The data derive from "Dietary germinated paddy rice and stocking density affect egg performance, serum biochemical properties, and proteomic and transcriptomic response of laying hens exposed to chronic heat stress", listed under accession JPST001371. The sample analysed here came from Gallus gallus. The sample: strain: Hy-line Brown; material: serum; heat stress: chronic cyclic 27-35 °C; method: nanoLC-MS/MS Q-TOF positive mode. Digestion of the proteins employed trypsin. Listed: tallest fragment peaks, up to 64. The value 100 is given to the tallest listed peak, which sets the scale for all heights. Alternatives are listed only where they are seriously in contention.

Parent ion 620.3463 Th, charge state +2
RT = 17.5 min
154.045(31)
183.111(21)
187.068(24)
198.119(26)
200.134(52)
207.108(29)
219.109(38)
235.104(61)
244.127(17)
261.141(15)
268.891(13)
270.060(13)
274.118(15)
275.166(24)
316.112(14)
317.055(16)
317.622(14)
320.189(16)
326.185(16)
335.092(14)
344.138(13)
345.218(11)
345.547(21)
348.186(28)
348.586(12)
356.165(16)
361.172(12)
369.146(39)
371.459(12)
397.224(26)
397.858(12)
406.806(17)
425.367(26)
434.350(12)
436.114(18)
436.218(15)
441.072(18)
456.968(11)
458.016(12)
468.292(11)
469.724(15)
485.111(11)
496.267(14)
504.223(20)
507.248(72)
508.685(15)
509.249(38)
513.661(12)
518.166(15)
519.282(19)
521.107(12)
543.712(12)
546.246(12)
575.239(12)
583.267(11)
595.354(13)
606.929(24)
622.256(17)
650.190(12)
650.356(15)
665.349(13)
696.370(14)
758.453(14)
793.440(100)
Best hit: AYIVPPNPLQK
Match confidence: fairly confident, 90%
Could also be: none in contention
Modifications: none; Elemental formula: C59H94N14O15; Theoretical neutral mass: 1238.7023 Da; Precursor mass error: -19.6 ppm; Intensity explained: 23%; Cleavages seen: 4 of 10; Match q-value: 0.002; Protein match: VWFD domain-containing protein (LOC429249, A0A8V0X6K1); Taxon: Gallus gallus; Measured neutral mass: 1238.678 Da; Order taken from the database: A1-Y2, P5-L9, Q10-K11
Annotation: a2 (207.108), b2 (235.104), y2 (275.166), a3 (320.189), b3 (348.186), y7(2+) (397.224), PPNPL internal (519.282), y7 (793.440)